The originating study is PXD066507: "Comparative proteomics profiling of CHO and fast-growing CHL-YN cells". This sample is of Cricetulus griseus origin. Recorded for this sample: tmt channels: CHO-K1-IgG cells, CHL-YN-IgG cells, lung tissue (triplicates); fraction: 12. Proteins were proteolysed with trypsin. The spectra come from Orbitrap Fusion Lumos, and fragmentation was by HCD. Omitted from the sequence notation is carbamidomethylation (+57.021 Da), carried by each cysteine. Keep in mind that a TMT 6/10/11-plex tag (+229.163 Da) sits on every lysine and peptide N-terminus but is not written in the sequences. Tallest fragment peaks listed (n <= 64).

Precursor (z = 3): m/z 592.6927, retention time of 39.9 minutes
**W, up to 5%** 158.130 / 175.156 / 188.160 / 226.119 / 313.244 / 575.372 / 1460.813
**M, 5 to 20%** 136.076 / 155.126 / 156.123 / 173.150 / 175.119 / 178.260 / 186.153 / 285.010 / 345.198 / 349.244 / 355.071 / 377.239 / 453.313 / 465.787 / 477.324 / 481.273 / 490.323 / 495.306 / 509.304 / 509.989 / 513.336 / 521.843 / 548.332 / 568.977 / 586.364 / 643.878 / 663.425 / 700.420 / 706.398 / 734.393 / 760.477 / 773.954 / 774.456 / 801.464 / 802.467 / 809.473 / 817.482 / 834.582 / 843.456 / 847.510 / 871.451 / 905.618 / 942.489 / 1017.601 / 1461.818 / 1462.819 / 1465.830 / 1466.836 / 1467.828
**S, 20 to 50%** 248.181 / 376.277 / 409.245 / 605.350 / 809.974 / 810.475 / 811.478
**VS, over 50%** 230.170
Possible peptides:
* FIDEHATKK, probability 0.98
Mods: only the fixed ones
Chemical formula: C73[13C]12H137N16[15N]3O21
Mass error: +0.7 ppm
Order not fixed by the main ion series: T7-K8
Peaks accounted for: 230.170 whole tag | 376.277 y1 | 605.350 b3 | 734.393 b4 | 586.364 y6 2+ | 377.239 b1 | 521.843 y5 2+ | 871.451 b5 | 643.878 y7 2+ | 453.313 y4 2+ | 905.618 y4 | 349.244 a1 | 700.420 y8 2+ | 834.582 y3 | 490.323 b2 | 843.456 a5 | 942.489 b6 | 706.398 a4